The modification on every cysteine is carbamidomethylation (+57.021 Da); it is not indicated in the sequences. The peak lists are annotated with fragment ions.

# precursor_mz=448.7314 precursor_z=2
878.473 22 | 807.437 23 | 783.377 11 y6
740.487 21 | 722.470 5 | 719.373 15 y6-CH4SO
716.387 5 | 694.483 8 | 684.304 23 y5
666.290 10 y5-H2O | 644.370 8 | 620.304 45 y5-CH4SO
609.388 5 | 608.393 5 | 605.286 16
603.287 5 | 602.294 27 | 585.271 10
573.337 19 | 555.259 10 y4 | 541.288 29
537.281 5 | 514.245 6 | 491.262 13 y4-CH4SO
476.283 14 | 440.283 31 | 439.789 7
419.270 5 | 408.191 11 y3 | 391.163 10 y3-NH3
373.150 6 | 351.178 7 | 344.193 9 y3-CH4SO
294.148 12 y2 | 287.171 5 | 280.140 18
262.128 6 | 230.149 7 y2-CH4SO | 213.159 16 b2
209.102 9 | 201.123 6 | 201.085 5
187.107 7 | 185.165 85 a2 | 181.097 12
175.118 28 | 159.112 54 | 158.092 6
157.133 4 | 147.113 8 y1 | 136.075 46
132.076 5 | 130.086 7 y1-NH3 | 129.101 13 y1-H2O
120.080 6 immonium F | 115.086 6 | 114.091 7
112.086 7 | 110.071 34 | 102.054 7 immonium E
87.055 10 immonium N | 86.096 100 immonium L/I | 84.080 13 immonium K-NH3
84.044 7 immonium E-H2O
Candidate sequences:
#1 LVEFNM[+15.9949]K [almost certain]
Modified residues: oxidation on M6
Elemental formula: C40H65N9O12S
Calculated mass: 895.4473 Da
Cleavages seen: 6 of 6
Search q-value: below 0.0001
Organism: Toxoplasma gondii
Residues the ladder does not order: none
Probably co-isolated: SVAAHAYAPSTLR (3+, m/z 448.57): y1 = 175.118 | b2 = 187.107 | y4 = 476.283 | b6 = 537.281 | y5 = 573.337 | y6 = 644.370 | y7 = 807.437 | y8 = 878.473

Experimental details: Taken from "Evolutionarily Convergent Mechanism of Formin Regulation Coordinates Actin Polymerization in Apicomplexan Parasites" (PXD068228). The specimen is from Toxoplasma gondii ME49. Recorded for this sample: strain: ME49; extract: in-gel tryptic digest. Proteins were subjected to digestion with trypsin. Instrument | Orbitrap Eclipse.